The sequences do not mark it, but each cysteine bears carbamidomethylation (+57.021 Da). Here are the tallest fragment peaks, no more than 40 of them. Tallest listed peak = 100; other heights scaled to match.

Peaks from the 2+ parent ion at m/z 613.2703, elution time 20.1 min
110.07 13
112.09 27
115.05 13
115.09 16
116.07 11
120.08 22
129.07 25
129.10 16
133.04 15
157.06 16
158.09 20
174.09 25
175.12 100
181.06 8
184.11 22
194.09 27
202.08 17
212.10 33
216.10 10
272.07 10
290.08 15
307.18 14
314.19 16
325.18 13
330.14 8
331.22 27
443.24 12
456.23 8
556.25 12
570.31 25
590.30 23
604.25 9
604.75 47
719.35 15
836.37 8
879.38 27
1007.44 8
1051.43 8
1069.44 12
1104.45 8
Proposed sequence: NSQCEFERR
Confidence in the match: 0.99
Molecular formula: C48H76N18O18S
Theoretical neutral mass: 1224.5306 Da
Precursor mass error: -3.7 ppm
Neutral mass: 1224.526 Da
Cleavage: one end was not made by the enzyme
Residues whose order the peaks leave open: C4-E7
Fragment assignments: {"112.09": "imm(R-NH3)", "120.08": "imm(F)", "133.04": "imm(C(cam))", "158.09": "y1-NH3", "174.09": "a2", "175.12": "y1", "202.08": "b2", "216.10": "int. SQ", "272.07": "int. CE-H2O", "290.08": "int. CE", "314.19": "y2-NH3", "330.14": "b3", "331.22": "y2", "443.24": "y3-NH3", "556.25": "y8++", "590.30": "y4-NH3", "604.75": "prec-NH3++", "719.35": "y5-NH3", "879.38": "y6-NH3", "1007.44": "y7-NH3", "1051.43": "b8"}

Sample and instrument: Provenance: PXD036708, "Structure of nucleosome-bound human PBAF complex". The biological material was derived from Homo sapiens. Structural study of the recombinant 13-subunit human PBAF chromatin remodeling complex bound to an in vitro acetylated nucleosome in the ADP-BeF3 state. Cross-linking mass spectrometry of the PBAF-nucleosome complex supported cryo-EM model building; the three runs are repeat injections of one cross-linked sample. Recorded for this sample: strain: Expi293F; material: purified recombinant PBAF complex bound to acetylated nucleosome; treatment: DSS cross-linking with ADP-BeF3. The protease used was trypsin. These are HCD spectra acquired on Q Exactive.